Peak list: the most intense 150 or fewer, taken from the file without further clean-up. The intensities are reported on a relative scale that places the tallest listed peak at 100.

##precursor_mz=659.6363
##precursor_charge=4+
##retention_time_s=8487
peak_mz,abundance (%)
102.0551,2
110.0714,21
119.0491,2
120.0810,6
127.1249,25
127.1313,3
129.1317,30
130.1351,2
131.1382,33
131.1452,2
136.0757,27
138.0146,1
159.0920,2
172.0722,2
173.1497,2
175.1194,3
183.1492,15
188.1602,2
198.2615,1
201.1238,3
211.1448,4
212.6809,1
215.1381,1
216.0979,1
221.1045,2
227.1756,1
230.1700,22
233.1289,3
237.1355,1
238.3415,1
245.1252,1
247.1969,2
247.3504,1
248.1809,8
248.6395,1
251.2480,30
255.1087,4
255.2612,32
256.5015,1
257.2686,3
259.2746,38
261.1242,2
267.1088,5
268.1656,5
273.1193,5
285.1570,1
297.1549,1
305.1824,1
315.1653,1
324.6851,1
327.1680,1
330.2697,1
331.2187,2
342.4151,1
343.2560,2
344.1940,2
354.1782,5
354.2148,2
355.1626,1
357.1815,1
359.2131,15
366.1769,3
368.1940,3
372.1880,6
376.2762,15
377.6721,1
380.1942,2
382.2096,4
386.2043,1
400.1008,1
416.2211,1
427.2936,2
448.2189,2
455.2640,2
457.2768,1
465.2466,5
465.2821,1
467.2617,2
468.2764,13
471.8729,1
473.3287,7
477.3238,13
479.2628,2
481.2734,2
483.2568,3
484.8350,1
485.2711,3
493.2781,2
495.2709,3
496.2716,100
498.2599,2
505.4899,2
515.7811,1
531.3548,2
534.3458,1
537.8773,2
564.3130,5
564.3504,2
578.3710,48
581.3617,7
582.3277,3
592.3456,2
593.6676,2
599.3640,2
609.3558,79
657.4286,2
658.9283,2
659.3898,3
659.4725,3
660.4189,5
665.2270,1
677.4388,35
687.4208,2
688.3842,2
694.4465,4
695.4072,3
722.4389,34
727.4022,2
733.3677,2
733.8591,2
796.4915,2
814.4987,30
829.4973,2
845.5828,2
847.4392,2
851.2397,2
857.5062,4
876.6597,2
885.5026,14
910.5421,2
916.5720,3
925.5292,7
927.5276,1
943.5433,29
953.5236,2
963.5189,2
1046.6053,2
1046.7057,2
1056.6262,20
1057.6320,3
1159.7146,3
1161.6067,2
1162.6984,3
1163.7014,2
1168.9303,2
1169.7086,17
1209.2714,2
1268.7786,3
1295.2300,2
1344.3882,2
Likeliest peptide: [TMT6plex]-EHLIYPLGNTVIIEHVTTK[TMT6plex] [99%]
PTMs: a TMT 6/10/11-plex tag on the N-terminus and a TMT 6/10/11-plex tag on K19; Error: +0.4 ppm; Share of listed intensity explained: 72%; Bond coverage: 15 of 18; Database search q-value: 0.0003; Observed mass: 2634.516 Da; Order not shown by the fragments: P6-N9
Annotation: 102.0551 immonium E | 110.0714 immonium H | 127.1249 reporter | 127.1313 reporter | 129.1317 reporter | 130.1351 reporter | 131.1382 reporter | 131.1452 reporter | 136.0757 immonium Y | 172.0722 GN internal | 183.1492 PL-CO internal | 201.1238 TV internal | 211.1448 PL internal | 216.0979 NT internal | 227.1756 LI internal | 230.1700 intact tag | 233.1289 YP-CO internal | 237.1355 HV internal | 248.6395 b(2) 2+ | 255.1087 GNT-H2O internal | 261.1242 YP internal | 267.1088 EH internal | 268.1656 PLG internal | 273.1193 GNT internal | 285.1570 LGN internal | 297.1549 NTV-H2O internal | 305.1824 b(3) 2+ | 315.1653 NTV internal | 331.2187 a(1) | 359.2131 b(1) | 366.1769 EHV internal | 372.1880 GNTV internal | 376.2762 y(1) | 380.1942 IEH internal | 382.2096 PLGN internal | 386.2043 LGNT internal | 427.2936 TVII internal | 457.2768 y(10) 3+ | 468.2764 a(2) | 477.3238 y(2) | 479.2628 IEHV internal | 483.2568 PLGNT internal | 493.2781 IIEH internal | 496.2716 b(2) | 578.3710 y(3) | 581.3617 a(3) | 582.3277 PLGNTV internal | 609.3558 b(3) | 677.4388 y(4) | 694.4465 a(4) | 722.4389 b(4) | 796.4915 y(5)-H2O | 814.4987 y(5) | 857.5062 a(5) | 885.5026 b(5) | 925.5292 y(6)-H2O | 943.5433 y(6) | 1056.6262 y(7) | 1057.6320 y(7) iso1 | 1169.7086 y(8) | 1268.7786 y(9)

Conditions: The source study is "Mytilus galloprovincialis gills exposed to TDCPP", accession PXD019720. Source organism: Mytilus galloprovincialis. Conditions of this sample: run type: fraction series; material: gills; mixed conditions: control, solvent control (acetone) and TDCPP 10 µg/L at 7 and 28 days; extract: high pH reversed-phase peptide fraction; fraction: fraction 6. Digestion: trypsin. The experiment used LTQ Orbitrap Elite as its mass spectrometer.